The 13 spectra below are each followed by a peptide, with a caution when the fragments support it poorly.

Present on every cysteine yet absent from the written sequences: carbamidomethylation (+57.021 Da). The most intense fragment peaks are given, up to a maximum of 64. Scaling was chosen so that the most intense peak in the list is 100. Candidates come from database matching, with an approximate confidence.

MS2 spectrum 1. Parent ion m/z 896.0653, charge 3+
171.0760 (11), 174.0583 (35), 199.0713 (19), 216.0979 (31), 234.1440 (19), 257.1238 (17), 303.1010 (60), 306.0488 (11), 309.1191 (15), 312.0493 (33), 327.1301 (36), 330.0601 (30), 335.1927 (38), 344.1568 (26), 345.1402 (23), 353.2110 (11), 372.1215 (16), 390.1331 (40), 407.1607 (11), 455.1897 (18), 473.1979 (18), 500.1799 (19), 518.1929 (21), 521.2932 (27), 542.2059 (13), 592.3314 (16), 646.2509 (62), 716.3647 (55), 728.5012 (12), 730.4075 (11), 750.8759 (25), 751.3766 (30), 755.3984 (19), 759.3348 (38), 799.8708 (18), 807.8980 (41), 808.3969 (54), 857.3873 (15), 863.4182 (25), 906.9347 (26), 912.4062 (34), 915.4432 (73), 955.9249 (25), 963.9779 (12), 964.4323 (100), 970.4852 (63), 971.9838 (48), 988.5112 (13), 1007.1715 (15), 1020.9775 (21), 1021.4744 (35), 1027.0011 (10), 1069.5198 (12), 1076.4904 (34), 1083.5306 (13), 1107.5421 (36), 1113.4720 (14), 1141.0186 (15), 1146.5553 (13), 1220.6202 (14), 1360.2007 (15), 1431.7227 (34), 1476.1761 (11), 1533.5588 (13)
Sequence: [Acetyl]-MESQQLSQNS[Phospho]PNLHGSAYASVTSK [0.99]
Mods: acetylation on the N-terminus and phosphorylation on S10; Monoisotopic mass: 2685.1742 Da
Peak labels:
m/z 174.0583: b1
m/z 216.0979: SQ internal
m/z 234.1440: y2
m/z 257.1238: QQ internal
m/z 303.1010: b2
m/z 327.1301: ESQ-18 internal
m/z 335.1927: y3
m/z 344.1568: SQQ internal
m/z 345.1402: ESQ internal
m/z 372.1215: b3-18
m/z 390.1331: b3
m/z 473.1979: ESQQ internal
m/z 500.1799: b4-18
m/z 518.1929: b4
m/z 521.2932: y5
m/z 592.3314: y6
m/z 646.2509: b5
m/z 716.3647: y14^2+
m/z 750.8759: y15-98^2+
m/z 751.3766: y15-98^2+ isotope
m/z 755.3984: y7
m/z 759.3348: b6
m/z 799.8708: y15^2+
m/z 807.8980: y16-98^2+
m/z 808.3969: y16-98^2+ isotope
m/z 912.4062: y17-17^2+
m/z 915.4432: y18-98^2+
m/z 955.9249: y18-17^2+
m/z 964.4323: y18^2+
m/z 970.4852: y10
m/z 971.9838: y19-98^2+
m/z 1020.9775: y19^2+
m/z 1021.4744: y19^2+ isotope
m/z 1076.4904: y20-17^2+
m/z 1107.5421: y11
m/z 1220.6202: y12
m/z 1431.7227: y14

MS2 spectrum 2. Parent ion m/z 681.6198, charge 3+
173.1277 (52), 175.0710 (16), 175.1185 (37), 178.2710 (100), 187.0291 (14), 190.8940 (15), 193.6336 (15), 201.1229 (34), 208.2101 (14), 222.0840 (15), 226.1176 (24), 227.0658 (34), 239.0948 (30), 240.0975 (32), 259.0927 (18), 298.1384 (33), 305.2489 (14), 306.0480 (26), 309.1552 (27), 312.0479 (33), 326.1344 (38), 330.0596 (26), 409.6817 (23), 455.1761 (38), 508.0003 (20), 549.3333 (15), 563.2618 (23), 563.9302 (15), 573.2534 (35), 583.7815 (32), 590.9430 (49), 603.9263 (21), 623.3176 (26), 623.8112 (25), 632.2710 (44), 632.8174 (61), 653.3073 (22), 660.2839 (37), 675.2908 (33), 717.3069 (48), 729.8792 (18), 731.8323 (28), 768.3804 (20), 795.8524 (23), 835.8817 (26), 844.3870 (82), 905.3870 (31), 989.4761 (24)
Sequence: SST[Phospho]PQISDIESTGSGGM[Oxidation]HR [0.75]; S[Phospho]STPQISDIESTGSGGM[Oxidation]HR [0.15]; SS[Phospho]TPQISDIESTGSGGM[Oxidation]HR [0.10]
Localization is not certain.
Peak labels, taking the likeliest candidate:
m/z 175.0710: b2
m/z 175.1185: y1
m/z 409.6817: y8^2+
m/z 563.2618: y16^3+
m/z 573.2534: y5
m/z 653.3073: y7-64
m/z 660.2839: y6
m/z 675.2908: y13^2+
m/z 717.3069: y7
m/z 731.8323: y14^2+
m/z 835.8817: y16-17^2+
m/z 844.3870: y16^2+
m/z 905.3870: y9

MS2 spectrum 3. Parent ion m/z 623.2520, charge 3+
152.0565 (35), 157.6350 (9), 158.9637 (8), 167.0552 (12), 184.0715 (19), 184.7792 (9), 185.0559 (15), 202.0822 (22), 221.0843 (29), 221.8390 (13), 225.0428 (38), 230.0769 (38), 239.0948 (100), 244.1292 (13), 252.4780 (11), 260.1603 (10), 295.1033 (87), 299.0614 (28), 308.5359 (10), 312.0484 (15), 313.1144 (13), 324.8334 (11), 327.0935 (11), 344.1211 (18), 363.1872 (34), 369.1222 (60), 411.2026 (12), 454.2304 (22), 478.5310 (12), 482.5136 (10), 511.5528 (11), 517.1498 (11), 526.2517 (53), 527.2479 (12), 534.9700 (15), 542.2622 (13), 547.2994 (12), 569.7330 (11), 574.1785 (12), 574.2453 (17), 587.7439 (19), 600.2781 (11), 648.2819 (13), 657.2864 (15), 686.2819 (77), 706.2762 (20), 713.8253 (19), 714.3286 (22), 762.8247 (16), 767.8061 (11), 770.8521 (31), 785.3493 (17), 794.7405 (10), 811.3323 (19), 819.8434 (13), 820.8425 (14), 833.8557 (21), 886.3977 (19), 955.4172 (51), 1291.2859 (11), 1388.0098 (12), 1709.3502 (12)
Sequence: NDNLDDKS[Phospho]TVCYSEK [0.95]
Mods: phosphorylation on S8; Monoisotopic mass: 1866.7343 Da
Peak labels:
m/z 202.0822: a2
m/z 230.0769: b2
m/z 327.0935: b3-17
m/z 344.1211: b3
m/z 363.1872: y3
m/z 526.2517: y4
m/z 527.2479: y4 isotope
m/z 542.2622: y9-98^2+
m/z 657.2864: y11-98^2+
m/z 686.2819: y5
m/z 706.2762: y11^2+
m/z 713.8253: y12-98^2+
m/z 714.3286: y12-98^2+ isotope
m/z 762.8247: y12^2+
m/z 770.8521: y13-98^2+
m/z 785.3493: y6
m/z 811.3323: y13-17^2+
m/z 819.8434: y13^2+
m/z 886.3977: y7
m/z 955.4172: y8-98

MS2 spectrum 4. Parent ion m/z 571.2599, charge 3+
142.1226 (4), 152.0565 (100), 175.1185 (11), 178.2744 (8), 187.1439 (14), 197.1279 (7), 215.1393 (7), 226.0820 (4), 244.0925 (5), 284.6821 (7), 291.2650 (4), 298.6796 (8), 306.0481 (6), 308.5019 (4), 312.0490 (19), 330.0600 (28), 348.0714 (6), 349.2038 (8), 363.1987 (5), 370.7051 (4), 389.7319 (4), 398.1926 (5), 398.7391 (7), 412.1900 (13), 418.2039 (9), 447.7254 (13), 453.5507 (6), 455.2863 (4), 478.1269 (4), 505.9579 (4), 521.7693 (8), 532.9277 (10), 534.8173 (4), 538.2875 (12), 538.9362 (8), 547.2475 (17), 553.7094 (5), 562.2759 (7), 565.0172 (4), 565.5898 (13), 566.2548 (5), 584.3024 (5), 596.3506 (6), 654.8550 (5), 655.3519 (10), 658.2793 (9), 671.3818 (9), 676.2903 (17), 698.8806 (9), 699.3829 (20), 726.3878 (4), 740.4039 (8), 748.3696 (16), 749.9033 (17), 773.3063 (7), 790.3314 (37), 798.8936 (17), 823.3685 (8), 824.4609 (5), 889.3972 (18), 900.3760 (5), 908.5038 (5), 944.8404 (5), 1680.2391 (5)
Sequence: [Acetyl]-S[Phospho]KRSIEVNEEQDR [0.70]; [Acetyl]-SKRS[Phospho]IEVNEEQDR [0.30]
Localization is not certain.
Peak labels, taking the likeliest candidate:
m/z 175.1185: y1
m/z 298.6796: b5-98^2+
m/z 363.1987: b6-98^2+
m/z 412.1900: b6^2+
m/z 418.2039: y3
m/z 547.2475: y4
m/z 565.5898: parent-17^3+
m/z 596.3506: b5-98
m/z 658.2793: y5-18
m/z 676.2903: y5
m/z 773.3063: y6-17
m/z 790.3314: y6
m/z 823.3685: b6
m/z 824.4609: b7-98
m/z 889.3972: y7

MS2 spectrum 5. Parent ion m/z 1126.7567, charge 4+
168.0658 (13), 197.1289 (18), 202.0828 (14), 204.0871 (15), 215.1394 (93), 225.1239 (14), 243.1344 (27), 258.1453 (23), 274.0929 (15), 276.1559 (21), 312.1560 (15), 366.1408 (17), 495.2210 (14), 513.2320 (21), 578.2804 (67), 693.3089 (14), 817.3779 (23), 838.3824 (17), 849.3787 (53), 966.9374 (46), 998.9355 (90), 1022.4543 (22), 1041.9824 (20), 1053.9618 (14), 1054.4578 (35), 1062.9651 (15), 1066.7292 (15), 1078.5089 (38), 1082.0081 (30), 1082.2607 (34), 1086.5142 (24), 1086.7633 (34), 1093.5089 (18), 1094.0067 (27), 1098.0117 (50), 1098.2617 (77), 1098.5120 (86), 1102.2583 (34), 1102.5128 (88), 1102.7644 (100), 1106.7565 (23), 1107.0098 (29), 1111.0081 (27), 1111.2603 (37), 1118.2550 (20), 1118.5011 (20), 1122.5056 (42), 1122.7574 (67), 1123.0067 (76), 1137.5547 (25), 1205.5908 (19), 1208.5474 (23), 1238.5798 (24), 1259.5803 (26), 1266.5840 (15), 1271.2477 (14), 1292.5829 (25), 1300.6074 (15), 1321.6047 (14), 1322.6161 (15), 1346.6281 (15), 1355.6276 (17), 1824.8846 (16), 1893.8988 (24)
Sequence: no confident match

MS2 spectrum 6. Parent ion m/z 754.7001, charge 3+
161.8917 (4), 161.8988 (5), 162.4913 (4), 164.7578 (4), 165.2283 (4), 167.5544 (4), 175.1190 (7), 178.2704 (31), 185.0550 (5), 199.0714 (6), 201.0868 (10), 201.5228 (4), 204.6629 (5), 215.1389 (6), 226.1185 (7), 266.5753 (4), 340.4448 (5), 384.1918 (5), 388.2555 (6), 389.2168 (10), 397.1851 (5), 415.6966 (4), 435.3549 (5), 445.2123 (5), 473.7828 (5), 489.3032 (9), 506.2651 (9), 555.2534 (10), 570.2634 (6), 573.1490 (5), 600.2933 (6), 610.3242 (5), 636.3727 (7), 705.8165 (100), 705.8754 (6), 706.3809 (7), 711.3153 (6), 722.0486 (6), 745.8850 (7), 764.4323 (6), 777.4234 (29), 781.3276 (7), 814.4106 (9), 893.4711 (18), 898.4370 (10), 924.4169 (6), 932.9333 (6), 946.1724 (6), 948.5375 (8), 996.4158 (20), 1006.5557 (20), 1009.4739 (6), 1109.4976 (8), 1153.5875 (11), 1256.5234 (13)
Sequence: RSQS[Phospho]ELTNLM[Oxidation]IEQFTLQK [0.50]; RS[Phospho]QSELTNLM[Oxidation]IEQFTLQK [0.45]
Localization is not certain.
Peak labels, taking the likeliest candidate:
m/z 388.2555: y3
m/z 489.3032: y4
m/z 506.2651: b9-98^2+
m/z 555.2534: b9^2+
m/z 570.2634: b5-98
m/z 636.3727: y5
m/z 764.4323: y6
m/z 781.3276: b6
m/z 893.4711: y7
m/z 898.4370: b8-98
m/z 996.4158: b8
m/z 1006.5557: y8
m/z 1109.4976: b9
m/z 1153.5875: y9
m/z 1256.5234: b10

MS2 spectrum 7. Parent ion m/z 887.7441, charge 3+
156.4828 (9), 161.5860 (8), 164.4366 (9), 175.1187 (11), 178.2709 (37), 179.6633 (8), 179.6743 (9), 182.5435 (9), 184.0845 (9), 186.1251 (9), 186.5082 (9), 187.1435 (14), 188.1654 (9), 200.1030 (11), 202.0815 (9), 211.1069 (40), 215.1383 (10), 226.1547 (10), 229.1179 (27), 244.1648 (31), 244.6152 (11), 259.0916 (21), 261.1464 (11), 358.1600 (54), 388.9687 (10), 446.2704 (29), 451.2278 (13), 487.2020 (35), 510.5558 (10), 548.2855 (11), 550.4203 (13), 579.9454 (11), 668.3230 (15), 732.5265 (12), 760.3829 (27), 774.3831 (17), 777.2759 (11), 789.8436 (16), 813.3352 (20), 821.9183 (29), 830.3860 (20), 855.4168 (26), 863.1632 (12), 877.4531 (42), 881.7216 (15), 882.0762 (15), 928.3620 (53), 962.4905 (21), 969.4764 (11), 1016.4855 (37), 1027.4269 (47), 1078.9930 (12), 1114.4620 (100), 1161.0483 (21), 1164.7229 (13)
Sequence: unidentified

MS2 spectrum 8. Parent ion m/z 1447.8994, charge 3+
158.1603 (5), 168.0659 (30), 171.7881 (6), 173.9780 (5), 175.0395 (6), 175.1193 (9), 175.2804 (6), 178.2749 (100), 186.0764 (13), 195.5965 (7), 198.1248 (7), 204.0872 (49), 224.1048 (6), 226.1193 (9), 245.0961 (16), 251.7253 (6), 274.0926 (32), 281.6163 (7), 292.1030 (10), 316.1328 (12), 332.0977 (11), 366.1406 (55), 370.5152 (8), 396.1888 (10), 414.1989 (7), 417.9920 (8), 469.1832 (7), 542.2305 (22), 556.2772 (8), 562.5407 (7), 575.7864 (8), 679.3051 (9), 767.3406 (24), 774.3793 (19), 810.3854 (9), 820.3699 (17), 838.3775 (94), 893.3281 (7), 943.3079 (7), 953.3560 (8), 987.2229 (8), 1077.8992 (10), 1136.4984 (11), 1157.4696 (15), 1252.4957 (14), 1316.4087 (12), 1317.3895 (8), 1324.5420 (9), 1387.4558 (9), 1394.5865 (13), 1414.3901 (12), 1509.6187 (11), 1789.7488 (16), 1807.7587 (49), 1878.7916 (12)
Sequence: not identified

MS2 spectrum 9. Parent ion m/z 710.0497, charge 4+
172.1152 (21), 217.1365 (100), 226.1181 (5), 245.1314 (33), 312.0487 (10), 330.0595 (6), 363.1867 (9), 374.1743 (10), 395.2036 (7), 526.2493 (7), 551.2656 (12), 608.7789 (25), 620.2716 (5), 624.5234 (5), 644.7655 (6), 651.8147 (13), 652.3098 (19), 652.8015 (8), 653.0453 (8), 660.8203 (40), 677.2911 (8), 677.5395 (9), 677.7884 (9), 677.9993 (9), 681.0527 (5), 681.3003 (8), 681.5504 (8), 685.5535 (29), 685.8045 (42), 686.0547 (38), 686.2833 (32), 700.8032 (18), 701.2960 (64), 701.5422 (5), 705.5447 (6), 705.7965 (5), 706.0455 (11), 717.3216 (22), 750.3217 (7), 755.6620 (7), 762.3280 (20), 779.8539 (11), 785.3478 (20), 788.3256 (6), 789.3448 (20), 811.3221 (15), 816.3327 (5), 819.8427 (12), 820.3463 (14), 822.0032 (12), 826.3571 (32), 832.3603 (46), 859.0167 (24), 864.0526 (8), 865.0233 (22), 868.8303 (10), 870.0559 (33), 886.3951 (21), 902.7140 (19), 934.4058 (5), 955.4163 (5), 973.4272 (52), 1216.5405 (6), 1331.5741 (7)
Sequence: MLETDHS[Phospho]RNDNLDDKSTVCYSEK [0.70]; MLET[Phospho]DHSRNDNLDDKSTVCYSEK [0.25]
Localization is not certain.
Peak labels, taking the likeliest candidate:
m/z 217.1365: a2
m/z 245.1314: b2
m/z 363.1867: y3
m/z 374.1743: b3
m/z 526.2493: y4
m/z 551.2656: y9^2+
m/z 608.7789: y10^2+
m/z 677.2911: y22^4+
m/z 677.5395: y22^4+ isotope
m/z 677.7884: y22^4+ 2nd isotope
m/z 685.5535: parent-98^4+
m/z 685.8045: parent-98^4+ isotope
m/z 686.0547: parent-98^4+ 2nd isotope
m/z 686.2833: y5
m/z 705.5447: parent-18^4+
m/z 705.7965: parent-17^4+
m/z 706.0455: parent-17^4+ isotope
m/z 762.3280: b13-98^2+
m/z 779.8539: y13^2+
m/z 785.3478: y6
m/z 788.3256: y19^3+
m/z 811.3221: b13^2+
m/z 819.8427: b14-98^2+
m/z 820.3463: b14-98^2+ isotope
m/z 822.0032: y20^3+
m/z 865.0233: y21^3+
m/z 868.8303: b14^2+
m/z 886.3951: y7
m/z 902.7140: y22^3+
m/z 955.4163: y8-18
m/z 973.4272: y8
m/z 1216.5405: y10
m/z 1331.5741: y11

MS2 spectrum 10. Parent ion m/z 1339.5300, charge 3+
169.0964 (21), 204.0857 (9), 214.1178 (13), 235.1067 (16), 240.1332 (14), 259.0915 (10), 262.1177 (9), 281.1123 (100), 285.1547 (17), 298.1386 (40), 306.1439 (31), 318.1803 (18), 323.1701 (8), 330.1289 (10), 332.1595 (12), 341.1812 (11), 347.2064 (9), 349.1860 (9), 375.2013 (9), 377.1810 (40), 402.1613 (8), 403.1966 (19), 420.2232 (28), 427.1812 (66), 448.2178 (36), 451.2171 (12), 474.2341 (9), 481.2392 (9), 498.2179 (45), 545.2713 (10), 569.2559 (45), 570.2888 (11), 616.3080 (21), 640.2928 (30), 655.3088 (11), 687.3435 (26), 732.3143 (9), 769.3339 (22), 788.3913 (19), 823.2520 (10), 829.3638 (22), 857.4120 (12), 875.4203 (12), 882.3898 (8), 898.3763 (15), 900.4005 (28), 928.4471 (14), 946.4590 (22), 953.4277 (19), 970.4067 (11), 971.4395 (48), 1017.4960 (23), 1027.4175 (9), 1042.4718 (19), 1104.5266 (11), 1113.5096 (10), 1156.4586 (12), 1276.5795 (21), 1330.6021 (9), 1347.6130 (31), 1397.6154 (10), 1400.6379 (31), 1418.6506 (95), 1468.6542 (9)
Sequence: no reliable match

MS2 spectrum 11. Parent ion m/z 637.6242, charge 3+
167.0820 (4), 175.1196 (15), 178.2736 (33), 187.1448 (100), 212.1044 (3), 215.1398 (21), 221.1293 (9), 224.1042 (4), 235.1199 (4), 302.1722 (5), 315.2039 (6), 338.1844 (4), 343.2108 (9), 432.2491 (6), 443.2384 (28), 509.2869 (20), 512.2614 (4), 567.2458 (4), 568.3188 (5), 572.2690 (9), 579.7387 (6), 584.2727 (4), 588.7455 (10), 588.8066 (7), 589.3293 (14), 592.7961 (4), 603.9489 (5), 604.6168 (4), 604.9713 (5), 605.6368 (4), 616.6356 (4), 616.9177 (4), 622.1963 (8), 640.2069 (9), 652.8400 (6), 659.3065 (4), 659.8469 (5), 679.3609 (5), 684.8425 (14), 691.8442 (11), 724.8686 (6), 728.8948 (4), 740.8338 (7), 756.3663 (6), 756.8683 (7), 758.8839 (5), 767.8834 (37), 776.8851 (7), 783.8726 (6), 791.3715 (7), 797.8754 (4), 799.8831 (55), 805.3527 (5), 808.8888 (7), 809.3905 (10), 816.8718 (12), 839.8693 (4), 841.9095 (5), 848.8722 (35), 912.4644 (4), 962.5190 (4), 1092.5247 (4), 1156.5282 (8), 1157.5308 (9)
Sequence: no confident match

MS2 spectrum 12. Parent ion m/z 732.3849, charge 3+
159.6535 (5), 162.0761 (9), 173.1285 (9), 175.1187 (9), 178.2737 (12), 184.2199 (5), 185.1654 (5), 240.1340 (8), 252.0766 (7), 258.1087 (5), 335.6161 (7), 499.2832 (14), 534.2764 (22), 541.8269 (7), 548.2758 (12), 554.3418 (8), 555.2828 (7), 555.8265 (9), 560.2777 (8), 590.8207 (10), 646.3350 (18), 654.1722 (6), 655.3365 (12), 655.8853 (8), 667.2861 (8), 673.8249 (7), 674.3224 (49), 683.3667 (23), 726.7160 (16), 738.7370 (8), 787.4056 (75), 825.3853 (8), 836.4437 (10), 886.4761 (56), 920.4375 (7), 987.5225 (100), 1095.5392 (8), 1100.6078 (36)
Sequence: TVRKS[Phospho]IACVLTVINEQQR [0.85]; T[Phospho]VRKSIACVLTVINEQQR [0.15]
Localization is not certain.
Mods: phosphorylation on S5; Monoisotopic mass: 2194.1293 Da
Peak labels, taking the likeliest candidate:
m/z 173.1285: a2
m/z 175.1187: y1
m/z 258.1087: EQ internal
m/z 499.2832: b9-98^2+
m/z 548.2758: b9^2+
m/z 554.3418: b5-98
m/z 555.8265: b10-98^2+
m/z 560.2777: y4
m/z 646.3350: b11-18^2+
m/z 655.3365: b11^2+
m/z 655.8853: b12-98^2+
m/z 674.3224: y5
m/z 726.7160: parent-17^3+
m/z 787.4056: y6
m/z 836.4437: b7
m/z 886.4761: y7
m/z 987.5225: y8
m/z 1095.5392: b9
m/z 1100.6078: y9

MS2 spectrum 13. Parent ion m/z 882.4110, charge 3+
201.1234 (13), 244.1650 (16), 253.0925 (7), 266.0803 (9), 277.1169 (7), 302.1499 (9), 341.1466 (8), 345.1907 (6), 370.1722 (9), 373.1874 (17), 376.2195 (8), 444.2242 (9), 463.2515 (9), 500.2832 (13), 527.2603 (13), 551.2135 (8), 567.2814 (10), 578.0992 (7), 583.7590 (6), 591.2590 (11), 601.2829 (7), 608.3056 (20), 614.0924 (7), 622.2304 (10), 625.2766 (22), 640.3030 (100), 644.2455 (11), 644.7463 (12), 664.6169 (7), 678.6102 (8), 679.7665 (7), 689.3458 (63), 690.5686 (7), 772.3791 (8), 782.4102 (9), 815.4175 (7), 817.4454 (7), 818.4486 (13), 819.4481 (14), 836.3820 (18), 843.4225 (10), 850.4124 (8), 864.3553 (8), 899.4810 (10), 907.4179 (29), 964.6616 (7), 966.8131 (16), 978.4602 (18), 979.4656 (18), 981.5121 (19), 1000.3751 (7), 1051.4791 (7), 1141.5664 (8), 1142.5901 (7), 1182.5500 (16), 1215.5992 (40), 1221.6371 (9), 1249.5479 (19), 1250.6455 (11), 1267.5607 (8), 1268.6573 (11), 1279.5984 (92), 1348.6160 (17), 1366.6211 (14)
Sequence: unidentified

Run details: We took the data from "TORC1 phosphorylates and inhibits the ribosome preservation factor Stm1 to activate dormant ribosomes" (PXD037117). The study's record names Saccharomyces cerevisiae and Homo sapiens. Cells lysed in guanidine HCl, reduced, alkylated with chloroacetamide, trypsin digested, C18 desalted, Fe(III)-IMAC phosphopeptide enrichment; EASY-nLC 1200 C18 nanoLC, Orbitrap Fusion Lumos DDA with HCD and Orbitrap MS2. Recorded on Orbitrap Fusion Lumos.